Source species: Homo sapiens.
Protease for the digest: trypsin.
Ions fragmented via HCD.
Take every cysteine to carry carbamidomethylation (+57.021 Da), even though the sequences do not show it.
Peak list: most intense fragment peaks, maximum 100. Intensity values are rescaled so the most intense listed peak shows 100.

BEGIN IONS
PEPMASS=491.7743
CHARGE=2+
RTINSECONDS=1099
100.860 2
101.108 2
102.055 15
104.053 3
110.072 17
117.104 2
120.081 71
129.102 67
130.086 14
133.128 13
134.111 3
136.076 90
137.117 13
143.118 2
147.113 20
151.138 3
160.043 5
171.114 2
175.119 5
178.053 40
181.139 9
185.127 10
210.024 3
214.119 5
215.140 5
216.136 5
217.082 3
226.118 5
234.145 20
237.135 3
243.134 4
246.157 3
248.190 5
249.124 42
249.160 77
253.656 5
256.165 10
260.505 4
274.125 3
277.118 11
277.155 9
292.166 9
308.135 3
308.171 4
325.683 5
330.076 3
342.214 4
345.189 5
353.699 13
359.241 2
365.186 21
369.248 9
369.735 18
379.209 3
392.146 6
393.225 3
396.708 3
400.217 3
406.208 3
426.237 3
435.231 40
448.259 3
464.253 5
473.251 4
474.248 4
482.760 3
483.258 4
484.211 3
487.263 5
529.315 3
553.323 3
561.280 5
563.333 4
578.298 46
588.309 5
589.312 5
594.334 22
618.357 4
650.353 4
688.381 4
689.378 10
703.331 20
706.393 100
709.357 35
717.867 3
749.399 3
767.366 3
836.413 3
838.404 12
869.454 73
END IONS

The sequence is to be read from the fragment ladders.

Neutral precursor mass: 981.534 Da, from m/z 491.7743 at charge 2+.

The y-ion series, read from the C-terminus, with a start of 19.018 (water plus a proton):
y1 147.113: +128.095 = K
y2 234.145: +87.032 = S
y3 365.186: +131.041 = M
y4 464.253: +99.067 = V
y5 578.298: +114.045 = N
y6 706.393: +128.095 = K
y7 869.454: +163.061 = Y
Subtracting the last y ion from MH+: 113.09 = L/I

b ladder, read from the N-terminal end, beginning with a proton (1.007):
b2 277.155: +276.148 = a gap, perhaps L/I + Y
b 618.357: +341.202 = an unassigned stretch
b 749.399: +131.042 = M
Delta (MH+ - H2O - last b): 215.13 = a gap, perhaps K + S

The match is IYKNVMSK (calculated mass 981.532 Da). The masses do not tell L from I, so that choice is not read from the ladders.

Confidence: 0.99
What each peak is: y1 147.11, y2 234.15, y3 365.19, y4 464.25, y5 578.30, y6 706.39, y6(2+) 353.70, y7 869.45, y7(2+) 435.23, b2 277.16, b5 618.36, b6 749.40, y1-H2O 129.10, y1-NH3 130.09, y2-H2O 216.14, y6-H2O 688.38, y6-NH3(2+) 345.19, a2 249.16, parent-NH3(2+) 483.26, internal NV 214.12, internal YK 292.17, internal KNV 342.21, internal YKN 406.21, internal KNVM 473.25, imm K 101.11, imm M 104.05, imm Y 136.08